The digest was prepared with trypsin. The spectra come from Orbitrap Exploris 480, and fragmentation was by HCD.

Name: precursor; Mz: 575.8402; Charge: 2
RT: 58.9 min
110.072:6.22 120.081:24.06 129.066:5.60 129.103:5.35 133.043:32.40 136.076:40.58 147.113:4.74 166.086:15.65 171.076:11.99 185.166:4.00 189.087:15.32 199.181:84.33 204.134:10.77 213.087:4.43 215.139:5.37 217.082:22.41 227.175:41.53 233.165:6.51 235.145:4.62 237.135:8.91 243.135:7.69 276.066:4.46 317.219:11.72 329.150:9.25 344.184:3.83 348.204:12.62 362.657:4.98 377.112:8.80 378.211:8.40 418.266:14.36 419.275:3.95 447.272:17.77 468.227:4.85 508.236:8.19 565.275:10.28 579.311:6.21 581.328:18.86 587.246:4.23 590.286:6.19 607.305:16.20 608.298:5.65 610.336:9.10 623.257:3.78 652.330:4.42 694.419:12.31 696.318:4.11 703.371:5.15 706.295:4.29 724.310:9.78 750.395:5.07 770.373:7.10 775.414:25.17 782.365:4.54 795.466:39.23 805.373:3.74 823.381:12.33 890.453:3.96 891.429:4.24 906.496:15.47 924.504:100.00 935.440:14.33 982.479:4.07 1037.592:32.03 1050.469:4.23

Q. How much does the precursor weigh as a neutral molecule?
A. 1149.666 Da; that is (m/z − 1.00728) times 2.

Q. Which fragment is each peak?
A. y1 +K at 147.113, y2 +G at 204.134, y3 +L at 317.219, y4 +T at 418.266, y5 +Y at 581.328, y6 +L at 694.419, y7 +T at 795.466, y8 +E at 924.504, y9 +L at 1037.592, b2 +IL at 227.175, y1-18 at 129.103, y8-18 at 906.496, a2 at 199.181, internal-TL at 215.139, internal-LE at 243.135, internal-LET at 344.184, immonium Y at 136.076

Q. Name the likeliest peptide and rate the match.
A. ILETLYTLGK, firm, 99%

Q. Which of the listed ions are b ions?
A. b2.

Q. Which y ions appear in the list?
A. y1, y2, y3, y4, y5, y6, y7, y8 and y9.